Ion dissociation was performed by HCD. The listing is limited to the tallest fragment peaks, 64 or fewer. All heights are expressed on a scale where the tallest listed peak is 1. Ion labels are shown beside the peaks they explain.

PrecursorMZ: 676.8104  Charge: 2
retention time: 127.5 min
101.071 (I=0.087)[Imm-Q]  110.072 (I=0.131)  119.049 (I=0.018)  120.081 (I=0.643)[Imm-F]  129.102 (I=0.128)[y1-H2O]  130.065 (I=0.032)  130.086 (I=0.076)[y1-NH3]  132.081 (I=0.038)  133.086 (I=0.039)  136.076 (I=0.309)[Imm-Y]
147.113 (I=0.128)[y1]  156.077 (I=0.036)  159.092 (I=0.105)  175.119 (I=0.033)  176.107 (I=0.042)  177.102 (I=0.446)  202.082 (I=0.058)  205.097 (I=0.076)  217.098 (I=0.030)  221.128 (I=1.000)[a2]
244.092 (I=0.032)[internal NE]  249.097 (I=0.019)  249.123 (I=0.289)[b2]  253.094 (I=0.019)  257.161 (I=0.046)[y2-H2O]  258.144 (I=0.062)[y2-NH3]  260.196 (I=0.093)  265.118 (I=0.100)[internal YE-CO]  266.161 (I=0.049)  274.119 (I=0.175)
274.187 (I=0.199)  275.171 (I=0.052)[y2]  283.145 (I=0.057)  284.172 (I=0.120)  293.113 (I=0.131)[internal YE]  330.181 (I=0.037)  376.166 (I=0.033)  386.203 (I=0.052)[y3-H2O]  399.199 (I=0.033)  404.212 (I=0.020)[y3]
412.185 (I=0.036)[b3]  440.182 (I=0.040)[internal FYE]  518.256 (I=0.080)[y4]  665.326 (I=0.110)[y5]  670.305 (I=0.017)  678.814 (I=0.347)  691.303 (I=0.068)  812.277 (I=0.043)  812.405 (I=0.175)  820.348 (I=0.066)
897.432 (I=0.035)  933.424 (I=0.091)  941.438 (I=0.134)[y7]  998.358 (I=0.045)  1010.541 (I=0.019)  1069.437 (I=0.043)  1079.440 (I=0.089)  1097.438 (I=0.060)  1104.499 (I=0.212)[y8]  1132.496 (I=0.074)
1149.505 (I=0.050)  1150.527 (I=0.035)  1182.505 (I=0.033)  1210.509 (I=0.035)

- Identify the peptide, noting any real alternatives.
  {"TFYEFFNEQK": 0.99}

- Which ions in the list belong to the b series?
  b2 and b3.

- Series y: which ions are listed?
  y1, y2, y3, y4, y5, y7 and y8.